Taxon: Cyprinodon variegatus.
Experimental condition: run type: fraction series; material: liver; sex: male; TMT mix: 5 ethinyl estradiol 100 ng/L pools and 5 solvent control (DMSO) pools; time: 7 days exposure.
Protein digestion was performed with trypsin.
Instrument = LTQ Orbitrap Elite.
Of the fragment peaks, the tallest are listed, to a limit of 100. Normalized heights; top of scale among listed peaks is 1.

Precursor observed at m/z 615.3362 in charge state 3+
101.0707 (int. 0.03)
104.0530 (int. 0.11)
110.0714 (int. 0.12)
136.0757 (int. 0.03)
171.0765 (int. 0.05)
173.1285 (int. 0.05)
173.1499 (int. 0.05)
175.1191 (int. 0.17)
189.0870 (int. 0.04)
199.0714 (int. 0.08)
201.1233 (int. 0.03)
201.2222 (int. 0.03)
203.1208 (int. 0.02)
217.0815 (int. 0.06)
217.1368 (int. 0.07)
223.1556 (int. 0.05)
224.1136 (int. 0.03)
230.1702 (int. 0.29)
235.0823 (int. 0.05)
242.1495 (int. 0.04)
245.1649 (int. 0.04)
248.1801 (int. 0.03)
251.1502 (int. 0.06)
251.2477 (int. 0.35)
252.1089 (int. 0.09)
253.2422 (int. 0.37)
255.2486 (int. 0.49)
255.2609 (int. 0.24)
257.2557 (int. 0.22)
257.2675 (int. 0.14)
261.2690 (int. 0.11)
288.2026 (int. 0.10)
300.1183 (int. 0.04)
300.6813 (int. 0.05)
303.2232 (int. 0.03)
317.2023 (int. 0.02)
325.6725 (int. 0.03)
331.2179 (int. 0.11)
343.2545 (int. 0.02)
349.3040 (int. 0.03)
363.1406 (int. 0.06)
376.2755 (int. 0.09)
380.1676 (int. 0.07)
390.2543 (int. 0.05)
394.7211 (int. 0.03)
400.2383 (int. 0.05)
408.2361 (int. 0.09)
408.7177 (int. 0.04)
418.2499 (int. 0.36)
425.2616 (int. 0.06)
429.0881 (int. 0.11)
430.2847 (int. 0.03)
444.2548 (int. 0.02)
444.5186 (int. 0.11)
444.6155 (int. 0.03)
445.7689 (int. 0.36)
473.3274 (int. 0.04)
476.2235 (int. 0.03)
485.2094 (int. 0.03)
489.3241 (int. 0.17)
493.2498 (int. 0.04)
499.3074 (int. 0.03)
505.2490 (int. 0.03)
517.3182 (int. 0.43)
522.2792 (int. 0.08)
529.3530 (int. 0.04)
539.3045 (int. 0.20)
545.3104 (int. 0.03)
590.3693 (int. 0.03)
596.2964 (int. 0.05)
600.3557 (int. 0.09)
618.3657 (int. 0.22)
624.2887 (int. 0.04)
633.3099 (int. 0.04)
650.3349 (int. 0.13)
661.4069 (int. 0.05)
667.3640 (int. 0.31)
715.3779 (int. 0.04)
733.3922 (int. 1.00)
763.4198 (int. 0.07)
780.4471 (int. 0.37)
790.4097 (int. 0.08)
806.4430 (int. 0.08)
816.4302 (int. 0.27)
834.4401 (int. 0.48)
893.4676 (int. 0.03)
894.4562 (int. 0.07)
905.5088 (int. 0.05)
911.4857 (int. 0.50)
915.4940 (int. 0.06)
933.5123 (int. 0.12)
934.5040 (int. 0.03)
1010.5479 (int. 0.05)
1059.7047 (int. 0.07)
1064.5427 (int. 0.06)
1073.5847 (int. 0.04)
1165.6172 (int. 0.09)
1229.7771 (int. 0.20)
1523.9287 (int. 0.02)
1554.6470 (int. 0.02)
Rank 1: [TMT6plex]-TSVTDTVMLQNHLR (99%)
Modified residues: a TMT 6/10/11-plex tag on the N-terminus
Molecular formula: C75[13C]4H135N22[15N]O25S
Calculated mass: 1842.9825 Da
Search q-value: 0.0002
Source protein: Dehydrogenase/reductase (SDR family) member 9 (A0A3Q2DN16)
Residues: 212-225
Order taken from the database: none
Explained peaks: [(101.0707, "imm(Q)"), (104.0530, "imm(M)"), (110.0714, "imm(H)"), (173.1285, "int. VT-CO"), (175.1191, "y1"), (189.0870, "int. TD-CO"), (199.0714, "int. TD-H2O"), (201.1233, "int. VT"), (217.0815, "int. TD"), (223.1556, "int. HL-CO"), (224.1136, "int. NH-CO"), (230.1702, "whole tag"), (242.1495, "int. LQ"), (251.1502, "int. HL"), (252.1089, "int. NH"), (288.2026, "y2"), (303.2232, "a1"), (325.6725, "y5-NH3++"), (331.2179, "b1"), (380.1676, "int. QNH"), (390.2543, "a2"), (400.2383, "b2-H2O"), (408.2361, "y3-NH3"), (418.2499, "b2"), (425.2616, "y3"), (489.3241, "a3"), (493.2498, "int. LQNH"), (499.3074, "b3-H2O"), (517.3182, "b3"), (522.2792, "y4-NH3"), (539.3045, "y4"), (590.3693, "a4"), (600.3557, "b4-H2O"), (618.3657, "b4"), (650.3349, "y5-NH3"), (667.3640, "y5"), (715.3779, "b5-H2O"), (733.3922, "b5"), (763.4198, "y6-NH3"), (780.4471, "y6"), (806.4430, "a6"), (816.4302, "b6-H2O"), (834.4401, "b6"), (894.4562, "y7-NH3"), (905.5088, "a7"), (911.4857, "y7"), (915.4940, "b7-H2O"), (933.5123, "b7"), (1010.5479, "y8"), (1064.5427, "b8")]